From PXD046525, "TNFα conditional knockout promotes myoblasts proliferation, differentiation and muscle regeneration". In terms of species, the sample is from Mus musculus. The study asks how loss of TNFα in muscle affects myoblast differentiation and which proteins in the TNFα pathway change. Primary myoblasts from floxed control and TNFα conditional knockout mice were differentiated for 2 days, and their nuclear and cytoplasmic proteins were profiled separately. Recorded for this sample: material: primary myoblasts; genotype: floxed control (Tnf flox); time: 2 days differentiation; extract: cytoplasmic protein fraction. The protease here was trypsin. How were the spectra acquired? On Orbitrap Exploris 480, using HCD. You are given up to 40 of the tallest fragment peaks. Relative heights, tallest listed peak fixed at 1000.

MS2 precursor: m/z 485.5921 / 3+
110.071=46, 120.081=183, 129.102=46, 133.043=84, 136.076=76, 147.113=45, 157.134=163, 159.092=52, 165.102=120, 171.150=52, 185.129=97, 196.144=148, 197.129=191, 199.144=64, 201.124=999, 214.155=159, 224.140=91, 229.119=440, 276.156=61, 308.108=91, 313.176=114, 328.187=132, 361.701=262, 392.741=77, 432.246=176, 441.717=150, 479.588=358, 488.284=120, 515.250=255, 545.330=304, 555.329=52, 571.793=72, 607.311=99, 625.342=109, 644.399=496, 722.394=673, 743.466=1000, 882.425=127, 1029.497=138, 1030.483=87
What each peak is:
- Imm-H, 110.071
- Imm-F, 120.081
- Imm-C(cam), 133.043
- a2, 214.155
- b2-H2O, 224.140
- y5 2+, 313.176
- y6 2+, 361.701
- y7 2+, 441.717
- precursor-H2O 3+, 479.588
- y4, 488.284
- y8 2+, 515.250
- b5-H2O, 555.329
- y9 2+, 571.793
- y10 2+, 607.311
- y5, 625.342
- y6, 722.394
- y7, 882.425
- y8, 1029.497
Best candidate: QLAIFC[+57.0215]PHEALR
Probability: 99%
Alternatives: none close
Mods: carbamidomethylation on C6 | Error: +3.1 ppm | Bonds covered: 7 of 11 | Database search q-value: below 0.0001 | Observed mass: 1453.754 Da
Looks chimeric with: DIVVLGVEK/2 at m/z 486.29, with y1 147.113, b2 229.119, y2 276.156, b3 328.187, y4 432.246, y5 545.330, y6 644.399, y7 743.466